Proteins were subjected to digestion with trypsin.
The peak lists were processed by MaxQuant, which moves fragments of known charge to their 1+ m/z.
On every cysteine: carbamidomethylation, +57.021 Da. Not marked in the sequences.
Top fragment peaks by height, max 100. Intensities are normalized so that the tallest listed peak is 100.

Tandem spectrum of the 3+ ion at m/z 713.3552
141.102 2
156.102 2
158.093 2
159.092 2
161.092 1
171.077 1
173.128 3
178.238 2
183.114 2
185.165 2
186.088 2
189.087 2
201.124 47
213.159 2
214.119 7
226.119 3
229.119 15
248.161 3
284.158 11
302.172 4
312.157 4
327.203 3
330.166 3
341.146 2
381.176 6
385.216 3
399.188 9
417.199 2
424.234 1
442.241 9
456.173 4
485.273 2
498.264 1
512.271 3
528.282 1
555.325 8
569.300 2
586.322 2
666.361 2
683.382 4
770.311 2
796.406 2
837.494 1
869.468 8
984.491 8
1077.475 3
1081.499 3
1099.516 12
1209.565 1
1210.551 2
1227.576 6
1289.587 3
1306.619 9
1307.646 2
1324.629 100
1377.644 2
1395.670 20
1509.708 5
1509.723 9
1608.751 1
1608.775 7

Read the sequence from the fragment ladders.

The precursor at m/z 713.3552 with charge 3+ has a neutral mass of 2137.044 Da.

Take water plus a proton (19.018) as the start and read the y series from the C-terminus:
y2 248.161: +229.143 = a gap that may be K + T (this step gives no order)
y3 385.216: +137.055 = H
y4 442.241: +57.025 = G
y5 555.325: +113.084 = L/I
y6 683.382: +128.057 = Q
y7 869.468: +186.086 = W
y8 984.491: +115.023 = D
y9 1099.516: +115.025 = D
y10 1227.576: +128.060 = Q
y11 1324.629: +97.053 = P
y12 1395.670: +71.041 = A
y13 1509.708: +114.038 = N
y14 1608.775: +99.067 = V
Remaining mass between the last y ion and MH+: 529.28 = a gap that this step does not resolve

Reading the b ions from the N-terminus, with a proton (1.007) as the start:
b2 229.119: +228.112 = a gap that may be D + L/I, or E + V, or M + P (this step gives no order)
b3 330.166: +101.047 = T
b4 417.199: +87.033 = S

Between the cleavages of b 417.199 and y 1608.775, by the precursor mass: 113.08 = L/I

Result: [228.112]TSLVNAPQDDWQLGH[229.143], incomplete where a mass is shown. L is written for L/I.

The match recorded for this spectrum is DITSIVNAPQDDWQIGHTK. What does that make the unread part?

228.112 = DI (calculated 228.111)
229.143 = TK (calculated 229.143)
Whole peptide: calculated 2137.044 Da, measured 2137.044.

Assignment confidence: high
Ions assigned: 248.161 is y2+ | 385.216 is y3+ | 442.241 is y4+ | 555.325 is y5+ | 683.382 is y6+ | 869.468 is y7+ | 984.491 is y8+ | 1099.516 is y9+ | 1227.576 is y10+ | 1324.629 is y11+ | 1395.670 is y12+ | 1509.708 is y13+ | 1608.775 is y14+ | 229.119 is b2+ | 330.166 is b3+ | 417.199 is b4+ | 424.234 is y4-H2O+ | 666.361 is y6-NH3+ | 1081.499 is y9-H2O+ | 1209.565 is y10-H2O+ | 1210.551 is y10-NH3+ | 1306.619 is y11-H2O+ | 1377.644 is y12-H2O+ | 312.157 is b3-H2O+ | 399.188 is b4-H2O+ | 512.271 is b5-H2O+ | 201.124 is a2+ | 302.172 is a3+ | 158.093 is int(NA-CO) | 161.092 is int(TS-CO) | 171.077 is int(TS-H2O) | 185.165 is int(IV-CO) | 186.088 is int(NA) | 189.087 is int(TS) | 213.159 is int(IV) | 214.119 is int(VN) | 226.119 is int(PQ) | 327.203 is int(IVN) | 341.146 is int(PQD) | 456.173 is int(PQDD) | 770.311 is int(PQDDWQ) | 159.092 is immonium W